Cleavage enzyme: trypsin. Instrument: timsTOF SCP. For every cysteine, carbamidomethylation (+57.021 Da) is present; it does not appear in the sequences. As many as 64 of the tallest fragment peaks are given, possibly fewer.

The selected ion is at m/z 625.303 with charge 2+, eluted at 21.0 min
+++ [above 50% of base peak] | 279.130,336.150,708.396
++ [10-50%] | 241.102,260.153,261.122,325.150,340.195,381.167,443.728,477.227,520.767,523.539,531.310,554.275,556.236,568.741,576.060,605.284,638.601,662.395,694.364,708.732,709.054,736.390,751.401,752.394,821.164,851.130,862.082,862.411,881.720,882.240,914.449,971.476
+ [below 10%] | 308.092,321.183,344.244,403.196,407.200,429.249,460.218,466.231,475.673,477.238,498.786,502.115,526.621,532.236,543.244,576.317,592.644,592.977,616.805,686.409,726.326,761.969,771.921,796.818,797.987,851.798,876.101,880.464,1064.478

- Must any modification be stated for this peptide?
  None to report.

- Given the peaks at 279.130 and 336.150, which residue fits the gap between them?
  The gap comes to 57.020. The residue that fits is glycine (G), residue mass 57.021.

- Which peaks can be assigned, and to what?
  y2 (279.130), y3 (336.150), y5 (556.236), b5 (531.310), b6 (694.364), b7 (751.401), b8 (914.449), b9 (971.476), y2-H2O (261.122), b9-H2O²⁺ (477.238)

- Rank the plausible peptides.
  1) IGRFGYGYGPY, 98%